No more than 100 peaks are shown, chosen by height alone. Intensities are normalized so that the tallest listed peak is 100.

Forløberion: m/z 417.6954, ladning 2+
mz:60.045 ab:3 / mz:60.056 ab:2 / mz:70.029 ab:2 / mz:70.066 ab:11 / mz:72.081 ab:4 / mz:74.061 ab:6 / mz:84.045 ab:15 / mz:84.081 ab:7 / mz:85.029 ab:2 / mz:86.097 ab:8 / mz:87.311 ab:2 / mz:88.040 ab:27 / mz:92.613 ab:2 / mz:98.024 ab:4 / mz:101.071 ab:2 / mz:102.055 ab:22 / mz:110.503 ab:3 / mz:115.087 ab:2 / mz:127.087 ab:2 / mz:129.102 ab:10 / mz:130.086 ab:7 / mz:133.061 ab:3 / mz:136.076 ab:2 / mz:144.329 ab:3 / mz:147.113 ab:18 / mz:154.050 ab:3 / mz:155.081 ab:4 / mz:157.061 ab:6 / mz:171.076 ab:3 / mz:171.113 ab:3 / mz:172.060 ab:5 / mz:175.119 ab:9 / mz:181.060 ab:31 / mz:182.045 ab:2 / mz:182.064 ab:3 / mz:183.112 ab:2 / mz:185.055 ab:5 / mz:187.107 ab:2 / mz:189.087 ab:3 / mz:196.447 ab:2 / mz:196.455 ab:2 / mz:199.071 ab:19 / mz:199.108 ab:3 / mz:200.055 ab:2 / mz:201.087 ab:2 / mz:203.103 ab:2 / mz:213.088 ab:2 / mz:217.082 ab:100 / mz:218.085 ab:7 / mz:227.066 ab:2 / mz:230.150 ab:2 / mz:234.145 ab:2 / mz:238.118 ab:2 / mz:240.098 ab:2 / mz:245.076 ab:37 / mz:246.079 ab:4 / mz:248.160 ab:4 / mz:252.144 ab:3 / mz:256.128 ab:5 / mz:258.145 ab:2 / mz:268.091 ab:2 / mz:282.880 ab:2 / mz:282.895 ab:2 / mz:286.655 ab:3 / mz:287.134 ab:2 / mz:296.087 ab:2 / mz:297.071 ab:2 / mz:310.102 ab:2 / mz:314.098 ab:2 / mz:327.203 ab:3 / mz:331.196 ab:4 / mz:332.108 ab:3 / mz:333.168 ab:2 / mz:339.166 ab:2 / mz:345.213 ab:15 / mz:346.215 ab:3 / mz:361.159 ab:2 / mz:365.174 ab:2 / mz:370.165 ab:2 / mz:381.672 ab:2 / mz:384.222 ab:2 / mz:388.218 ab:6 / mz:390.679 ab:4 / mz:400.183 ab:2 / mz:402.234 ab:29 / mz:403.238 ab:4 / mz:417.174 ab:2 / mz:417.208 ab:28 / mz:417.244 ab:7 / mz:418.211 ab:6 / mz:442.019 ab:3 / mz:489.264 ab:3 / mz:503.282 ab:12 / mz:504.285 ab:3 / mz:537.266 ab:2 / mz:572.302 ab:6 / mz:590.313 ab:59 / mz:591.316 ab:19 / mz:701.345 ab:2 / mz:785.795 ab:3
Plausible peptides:
1. DETTGPSK (98%)
Theoretical neutral mass: 833.3767 Da
Error: -0.5 ppm
Intensity explained: 55%
Backbone bonds with an ion: 6 of 7
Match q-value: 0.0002
Protein match: Scinderin like b (scinlb, A0A671XT38)
Position in protein: 397-404
Residues whose order the peaks leave open: D1-E2
Assignments: 147.11 y1, 234.15 y2, 331.20 y3, 388.22 y4, 489.26 y5, 590.31 y6, 245.08 b2, 129.10 y1-H2O, 130.09 y1-NH3, 572.30 y6-H2O, 286.66 y6-H2O(2+), 701.35 y7-H2O, 227.07 b2-H2O, 88.04 a1, 217.08 a2, 127.09 int(GP-CO), 155.08 int(GP), 203.10 int(TT), 238.12 int(TGP-H2O), 256.13 int(TGP), 60.05 imm S, 70.07 imm P, 74.06 imm T, 84.05 imm E-H2O, 84.08 imm K-NH3, 102.06 imm E, 218.09 a2 iso1, 246.08 b2 iso1, 591.32 y6 iso1
Apparently also in the isolation window: DESTGPTK/2 at m/z 417.70, with 248.16 y2, 332.11 b3, 345.21 y3, 402.23 y4, 503.28 y5

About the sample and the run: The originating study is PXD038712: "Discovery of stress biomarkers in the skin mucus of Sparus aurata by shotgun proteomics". This one is from Sparus aurata. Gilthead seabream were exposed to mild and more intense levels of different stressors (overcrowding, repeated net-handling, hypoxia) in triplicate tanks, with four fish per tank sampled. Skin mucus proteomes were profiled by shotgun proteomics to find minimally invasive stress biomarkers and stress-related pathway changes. The enzyme used for digestion was trypsin. Instrument = Q Exactive.